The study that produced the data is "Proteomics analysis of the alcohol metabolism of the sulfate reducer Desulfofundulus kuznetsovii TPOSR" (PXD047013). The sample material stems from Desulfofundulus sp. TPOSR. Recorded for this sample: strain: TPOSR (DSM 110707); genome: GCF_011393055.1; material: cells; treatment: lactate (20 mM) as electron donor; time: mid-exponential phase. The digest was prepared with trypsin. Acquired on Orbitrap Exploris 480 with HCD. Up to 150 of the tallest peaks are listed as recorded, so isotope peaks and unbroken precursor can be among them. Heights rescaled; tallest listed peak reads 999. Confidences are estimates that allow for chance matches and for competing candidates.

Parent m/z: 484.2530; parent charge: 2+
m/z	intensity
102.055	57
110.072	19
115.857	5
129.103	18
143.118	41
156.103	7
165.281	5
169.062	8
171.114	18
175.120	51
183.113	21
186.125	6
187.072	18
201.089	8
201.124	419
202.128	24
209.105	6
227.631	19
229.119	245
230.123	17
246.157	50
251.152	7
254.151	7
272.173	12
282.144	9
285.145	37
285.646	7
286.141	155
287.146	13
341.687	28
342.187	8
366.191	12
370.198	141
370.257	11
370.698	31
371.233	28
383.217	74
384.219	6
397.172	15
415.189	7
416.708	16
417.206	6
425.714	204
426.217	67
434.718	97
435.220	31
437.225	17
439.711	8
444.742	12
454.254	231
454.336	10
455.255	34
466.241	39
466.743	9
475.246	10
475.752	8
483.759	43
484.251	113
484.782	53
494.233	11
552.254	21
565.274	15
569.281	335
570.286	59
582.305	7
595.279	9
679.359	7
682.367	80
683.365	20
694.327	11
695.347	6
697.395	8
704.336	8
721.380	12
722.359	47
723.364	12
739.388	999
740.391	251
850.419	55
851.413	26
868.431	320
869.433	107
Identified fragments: 175.120 = y1 +R; 246.157 = y2 +A; 383.217 = y3 +H; 454.254 = y4 +A; 227.631 = y4²⁺; 569.281 = y5 +D; 285.145 = y5²⁺; 682.367 = y6 +L; 341.687 = y6²⁺; 739.388 = y7 +G; 370.198 = y7²⁺; 868.431 = y8 +E; 434.718 = y8²⁺; 229.119 = b2 +VE; 286.141 = b3 +G; 366.191 = y3-NH3; 437.225 = y4-NH3; 552.254 = y5-NH3; 721.380 = y7-H2O; 850.419 = y8-H2O; 425.714 = y8-H2O²⁺; 704.336 = b7-H2O; 201.124 = a2; 475.246 = prec-H2O²⁺; 484.251 = prec²⁺; 143.118 = int(GL-CO); 169.062 = int(EG-H2O); 171.114 = int(GL); 187.072 = int(EG); 209.105 = int(AH); 102.055 = imm(E); 110.072 = imm(H); 202.128 = a2 M+1; 230.123 = b2 M+1; 285.646 = y5²⁺ M+1; 287.146 = b3 M+1; 342.187 = y6²⁺ M+1; 370.698 = y7²⁺ M+1; 384.219 = y3 M+1; 426.217 = y8-H2O²⁺ M+1; 435.220 = y8²⁺ M+1; 455.255 = y4 M+1; 475.752 = prec-H2O²⁺ M+1; 570.286 = y5 M+1; 683.365 = y6 M+1; 740.391 = y7 M+1; 869.433 = y8 M+1
Putative peptide: VEGLDAHAR (high)
Mass error: +3.3 ppm
Bond coverage: 8 of 8
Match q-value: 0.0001
Protein: Histidinol dehydrogenase (hisD, A0A1M6IUS5)
Location: 411-419
Neutral mass: 966.491 Da